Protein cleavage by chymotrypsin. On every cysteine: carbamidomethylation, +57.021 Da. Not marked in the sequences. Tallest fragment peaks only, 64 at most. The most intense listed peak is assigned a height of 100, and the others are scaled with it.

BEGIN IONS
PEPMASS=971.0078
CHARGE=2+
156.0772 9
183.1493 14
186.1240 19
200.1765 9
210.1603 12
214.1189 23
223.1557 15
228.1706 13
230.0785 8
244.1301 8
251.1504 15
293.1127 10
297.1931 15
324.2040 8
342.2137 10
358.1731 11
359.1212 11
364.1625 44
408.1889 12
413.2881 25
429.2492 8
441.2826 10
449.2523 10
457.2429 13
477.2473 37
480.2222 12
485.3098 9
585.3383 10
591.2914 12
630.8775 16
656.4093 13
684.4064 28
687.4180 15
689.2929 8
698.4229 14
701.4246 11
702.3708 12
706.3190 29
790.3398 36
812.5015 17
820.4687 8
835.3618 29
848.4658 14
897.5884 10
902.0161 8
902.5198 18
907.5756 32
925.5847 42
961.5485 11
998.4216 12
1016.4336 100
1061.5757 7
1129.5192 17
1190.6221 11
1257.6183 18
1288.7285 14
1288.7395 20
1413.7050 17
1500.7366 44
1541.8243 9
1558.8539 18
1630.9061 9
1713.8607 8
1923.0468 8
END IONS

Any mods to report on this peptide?
Nope.

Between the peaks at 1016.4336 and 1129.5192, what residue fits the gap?
The interval measures 113.0856 and matches leucine or isoleucine (L/I), residue mass 113.0841.

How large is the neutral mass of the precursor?
By the relation M = (m/z − 1.00728) × 2, M is 1940.001 Da.

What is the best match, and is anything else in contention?
KVNVSGVKIPEHINDEY, probability 0.99

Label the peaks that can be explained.
y6 = 790.3398, y8 = 1016.4336, y9 = 1129.5192, y10 = 1257.6183, y12 = 1413.7050, y13 = 1500.7366, y15 = 1713.8607, b2 = 228.1706, b3 = 342.2137, b4 = 441.2826, b6 = 585.3383, b7 = 684.4064, b8 = 812.5015, b9 = 925.5847, b12 = 1288.7395, b15 = 1630.9061, y2-H2O = 293.1127, y8-H2O = 998.4216, b2-H2O = 210.1603, b3-H2O = 324.2040, b9-H2O = 907.5756, a2 = 200.1765, a4 = 413.2881, a7 = 656.4093, a9 = 897.5884, int(VN-CO) = 186.1240, int(VN) = 214.1189, int(HI-CO) = 223.1557, int(ND) = 230.0785, int(VSG) = 244.1301, int(HI) = 251.1504, int(NVSG) = 358.1731, int(NDE) = 359.1212, int(PEH) = 364.1625, int(IPEH) = 477.2473, int(HIND) = 480.2222, int(PEHIN) = 591.2914, int(PEHIND) = 706.3190

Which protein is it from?
Large ribosomal subunit protein eL6 (rpl-6, P47991), residues 128 to 144.

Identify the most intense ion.
Assignment for m/z 1016.4336: y8, i.e. the last 8 residues (PEHINDEY), charge 1+.

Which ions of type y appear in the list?
y6, y8, y9, y10, y12, y13 and y15.